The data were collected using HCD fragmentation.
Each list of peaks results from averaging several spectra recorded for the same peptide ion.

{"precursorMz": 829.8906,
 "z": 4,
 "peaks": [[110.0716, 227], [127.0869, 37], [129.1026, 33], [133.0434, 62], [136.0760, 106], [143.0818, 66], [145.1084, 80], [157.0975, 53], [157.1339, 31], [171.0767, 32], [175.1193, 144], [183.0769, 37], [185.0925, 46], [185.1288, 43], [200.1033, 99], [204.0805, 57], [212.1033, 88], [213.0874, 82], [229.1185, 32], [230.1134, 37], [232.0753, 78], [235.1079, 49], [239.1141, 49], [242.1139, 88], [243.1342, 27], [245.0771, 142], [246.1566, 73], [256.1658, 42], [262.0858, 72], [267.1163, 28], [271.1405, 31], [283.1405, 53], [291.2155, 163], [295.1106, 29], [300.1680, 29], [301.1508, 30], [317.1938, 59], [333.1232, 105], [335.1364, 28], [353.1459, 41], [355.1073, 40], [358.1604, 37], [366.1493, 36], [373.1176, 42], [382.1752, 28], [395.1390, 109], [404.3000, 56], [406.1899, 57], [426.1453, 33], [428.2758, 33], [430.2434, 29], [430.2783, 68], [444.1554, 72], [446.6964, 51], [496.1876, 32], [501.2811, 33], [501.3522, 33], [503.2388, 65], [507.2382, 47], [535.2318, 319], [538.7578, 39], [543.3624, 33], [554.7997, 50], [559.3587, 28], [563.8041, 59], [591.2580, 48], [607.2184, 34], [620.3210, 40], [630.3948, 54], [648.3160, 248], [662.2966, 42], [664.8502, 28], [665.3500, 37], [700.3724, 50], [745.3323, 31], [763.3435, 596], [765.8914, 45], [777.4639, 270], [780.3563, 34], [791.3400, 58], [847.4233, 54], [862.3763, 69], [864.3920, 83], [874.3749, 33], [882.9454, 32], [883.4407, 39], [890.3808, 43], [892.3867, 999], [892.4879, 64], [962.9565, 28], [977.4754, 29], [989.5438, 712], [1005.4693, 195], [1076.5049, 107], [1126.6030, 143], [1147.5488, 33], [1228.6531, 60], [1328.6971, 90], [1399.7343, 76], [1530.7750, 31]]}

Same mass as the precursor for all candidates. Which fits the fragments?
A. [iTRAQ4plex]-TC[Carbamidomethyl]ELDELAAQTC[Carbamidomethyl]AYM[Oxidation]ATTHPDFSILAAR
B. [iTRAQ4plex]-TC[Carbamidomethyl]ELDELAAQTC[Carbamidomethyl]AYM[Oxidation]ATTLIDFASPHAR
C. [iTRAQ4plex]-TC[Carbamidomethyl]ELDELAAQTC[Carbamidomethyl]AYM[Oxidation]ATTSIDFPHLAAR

It's A: [iTRAQ4plex]-TC[Carbamidomethyl]ELDELAAQTC[Carbamidomethyl]AYM[Oxidation]ATTHPDFSILAAR. Matched b and y ions stand at 23 for A, 17 for B and 19 for C.

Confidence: almost certain
Peak labels: 110.0716 immonium H, 133.0434 immonium C(cam), 136.0760 immonium Y, 143.0818 int AA, 145.1084 intact tag, 157.1339 int LA-CO, 175.1193 y1, 185.0925 int PD-CO, 185.1288 int LA, 200.1033 int AQ, 204.0805 int C[Carbamidomethyl]A-CO, 212.1033 int QT-H2O, 213.0874 int PD, 229.1185 int LD, 230.1134 int QT, 232.0753 int C[Carbamidomethyl]A, 235.1079 int AY, 239.1141 int TH, 243.1342 int EL, 245.0771 int DE, 246.1566 b1, 256.1658 int LAA, 262.0858 int TC[Carbamidomethyl], 271.1405 int AAQ, 283.1405 int AQT-H2O, 300.1680 y3-NH3, 301.1508 int AQT, 317.1938 y3, 333.1232 int TC[Carbamidomethyl]A, 358.1604 int ELD, 395.1390 int C[Carbamidomethyl]AY, 406.1899 b2, 430.2783 y4, 496.1876 int TC[Carbamidomethyl]AY, 507.2382 a3, 535.2318 b3, 543.3624 y5, 554.7997 y10-H2O++, 563.8041 y10++, 620.3210 a4, 630.3948 y6, 648.3160 b4, 664.8502 y12++, 665.3500 y12++ isotope, 700.3724 y13++, 745.3323 b5-H2O, 763.3435 b5, 777.4639 y7, 864.3920 a6, 874.3749 b6-H2O, 892.3867 b6, 892.4879 y8, 977.4754 a7, 989.5438 y9, 1005.4693 b7, 1076.5049 b8, 1126.6030 y10, 1147.5488 b9, 1328.6971 y12, 1399.7343 y13